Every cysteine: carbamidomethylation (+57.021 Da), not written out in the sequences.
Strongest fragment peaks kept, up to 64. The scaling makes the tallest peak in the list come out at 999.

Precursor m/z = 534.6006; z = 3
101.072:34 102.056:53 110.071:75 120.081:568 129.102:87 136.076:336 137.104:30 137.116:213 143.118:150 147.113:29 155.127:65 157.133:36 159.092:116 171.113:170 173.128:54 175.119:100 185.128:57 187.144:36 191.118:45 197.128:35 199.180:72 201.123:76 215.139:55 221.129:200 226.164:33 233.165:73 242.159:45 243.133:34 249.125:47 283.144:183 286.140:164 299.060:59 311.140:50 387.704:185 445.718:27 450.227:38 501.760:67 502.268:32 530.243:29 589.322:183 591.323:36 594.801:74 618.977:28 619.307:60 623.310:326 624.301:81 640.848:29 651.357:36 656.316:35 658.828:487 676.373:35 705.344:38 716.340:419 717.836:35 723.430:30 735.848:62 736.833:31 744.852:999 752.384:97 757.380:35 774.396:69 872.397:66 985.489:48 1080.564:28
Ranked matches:
1. LGDAGWLDWQRER (confidence 99%)
Modifications: none
Molecular formula: C71H104N22O21
Theoretical neutral mass: 1600.7746 Da
Share of listed intensity explained: 51%
Measured neutral mass: 1600.780 Da
Order not shown by the fragments: L7-D8, W9-E12
Ion assignments:
| m/z | ion |
|---|---|
| 101.072 | immonium Q |
| 102.056 | immonium E |
| 143.118 | a(2) |
| 159.092 | immonium W |
| 171.113 | b(2) |
| 175.119 | y(1) |
| 286.140 | b(3) |
| 387.704 | y(5) 2+ |
| 501.760 | y(7) 2+ |
| 594.801 | y(8) 2+ |
| 623.310 | y(9) 2+ |
| 658.828 | y(10) 2+ |
| 716.340 | y(11) 2+ |
| 735.848 | y(12)-H2O 2+ |
| 744.852 | y(12) 2+ |
| 757.380 | y(5)-NH3 |
| 774.396 | y(5) |
| 872.397 | y(6)-NH3 |
| 985.489 | y(7)-NH3 |

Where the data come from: The sample derives from Homo sapiens. FFPE tissue protein extraction, FASP digestion, super-SILAC spike-in, SAX fractionation into 6 fractions, LC-MS/MS on Q Exactive. Recorded for this sample: material: FFPE prostate tissue; extract: whole cell protein extract; method: super-SILAC spike-in, SAX fractionation, Q Exactive. The digest was prepared with trypsin. Fragmentation mode: HCD.